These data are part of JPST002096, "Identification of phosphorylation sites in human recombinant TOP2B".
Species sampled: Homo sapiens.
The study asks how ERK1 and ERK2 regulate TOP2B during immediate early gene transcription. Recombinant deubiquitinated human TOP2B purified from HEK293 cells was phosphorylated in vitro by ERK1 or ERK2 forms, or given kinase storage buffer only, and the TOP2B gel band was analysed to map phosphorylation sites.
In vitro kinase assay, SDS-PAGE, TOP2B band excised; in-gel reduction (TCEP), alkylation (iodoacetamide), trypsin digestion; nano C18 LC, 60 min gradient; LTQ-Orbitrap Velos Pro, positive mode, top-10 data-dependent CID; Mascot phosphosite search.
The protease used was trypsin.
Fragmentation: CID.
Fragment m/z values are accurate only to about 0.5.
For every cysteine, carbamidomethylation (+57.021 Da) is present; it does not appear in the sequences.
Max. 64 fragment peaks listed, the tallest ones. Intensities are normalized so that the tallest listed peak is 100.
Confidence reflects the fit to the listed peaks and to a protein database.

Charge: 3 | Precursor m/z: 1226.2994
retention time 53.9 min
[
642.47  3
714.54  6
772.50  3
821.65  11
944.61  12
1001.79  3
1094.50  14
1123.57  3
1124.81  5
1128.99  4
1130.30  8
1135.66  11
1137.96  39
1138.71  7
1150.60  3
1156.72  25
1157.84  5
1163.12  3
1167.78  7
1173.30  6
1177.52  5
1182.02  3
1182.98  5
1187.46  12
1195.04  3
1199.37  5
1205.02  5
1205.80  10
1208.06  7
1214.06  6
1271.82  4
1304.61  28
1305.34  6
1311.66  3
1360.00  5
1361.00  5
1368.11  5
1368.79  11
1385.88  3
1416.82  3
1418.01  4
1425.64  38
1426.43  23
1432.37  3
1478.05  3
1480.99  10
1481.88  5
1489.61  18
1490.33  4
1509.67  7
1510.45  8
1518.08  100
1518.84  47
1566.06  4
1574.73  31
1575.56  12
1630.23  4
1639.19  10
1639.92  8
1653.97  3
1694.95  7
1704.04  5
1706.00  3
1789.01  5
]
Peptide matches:
  GTIQELGQN[Deamidated]QYAVSGEIFVVDRN[Deamidated]TVEITELPVR (doubtful, 15%)
  GTIQELGQNQ[Deamidated]YAVSGEIFVVDRN[Deamidated]TVEITELPVR (doubtful, 10%)
Same sequence; the site is what is uncertain.
Observed mass: 3675.876 Da
Ions assigned under the best match: {"642.47": "b6", "821.65": "y14 2+", "944.61": "y16 2+", "1094.50": "y19 2+", "1137.96": "y20 2+", "1156.72": "y10", "1157.84": "y10 13C", "1187.46": "y21 2+", "1271.82": "y11", "1304.61": "b12", "1311.66": "b24 2+", "1425.64": "b26 2+ or y25 2+", "1480.99": "y26-H2O 2+", "1489.61": "y26 2+", "1518.08": "y27 2+", "1574.73": "y28 2+", "1639.19": "y29 2+", "1653.97": "b30 2+"}